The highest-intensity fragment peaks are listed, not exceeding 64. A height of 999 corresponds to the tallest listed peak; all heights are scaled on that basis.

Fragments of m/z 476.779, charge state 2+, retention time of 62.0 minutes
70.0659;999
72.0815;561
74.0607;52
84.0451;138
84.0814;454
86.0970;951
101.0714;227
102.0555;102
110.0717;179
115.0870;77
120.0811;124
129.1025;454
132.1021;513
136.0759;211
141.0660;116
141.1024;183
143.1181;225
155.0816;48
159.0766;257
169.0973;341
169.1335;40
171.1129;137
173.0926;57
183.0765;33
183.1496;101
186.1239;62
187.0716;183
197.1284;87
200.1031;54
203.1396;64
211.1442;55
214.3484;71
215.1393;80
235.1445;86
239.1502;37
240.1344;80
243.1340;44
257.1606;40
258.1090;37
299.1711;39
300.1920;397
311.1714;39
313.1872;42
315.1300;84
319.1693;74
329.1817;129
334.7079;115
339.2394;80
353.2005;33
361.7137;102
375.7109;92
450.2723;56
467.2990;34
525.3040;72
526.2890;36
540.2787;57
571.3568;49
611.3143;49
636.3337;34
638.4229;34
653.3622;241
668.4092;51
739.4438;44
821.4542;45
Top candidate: GEQKPIPAL
Confidence in the match: very strong
Other candidates: none close
Modifications: none
Formula: C43H73N11O13
Matched intensity: 60%
Order not fixed by the main ion series: G1-E2, K4-P5
Peaks accounted for: 70.0659 imm(P), 84.0451 imm(E-H2O), 84.0814 imm(K-NH3), 86.0970 imm(L/I), 101.0714 imm(Q), 102.0555 imm(E), 132.1021 y1, 141.1024 internal-PA-CO, 159.0766 a2, 169.0973 internal-PA, 183.1496 internal-PI-CO, 187.0716 b2, 203.1396 y2, 211.1442 internal-PI, 257.1606 internal-QK, 258.1090 internal-EQ, 300.1920 y3, 315.1300 b3, 339.2394 internal-KPI, 375.7109 b7 2+, 467.2990 internal-QKPI, 540.2787 b5, 636.3337 b6-NH3, 638.4229 y6, 653.3622 b6, 821.4542 b8

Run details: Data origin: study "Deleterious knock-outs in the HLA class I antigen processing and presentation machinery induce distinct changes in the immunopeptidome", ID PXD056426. The sample originates from Homo sapiens. The peptides went into the measurement without being digested by a protease. MS instrument: Q Exactive HF | fragmentation: HCD.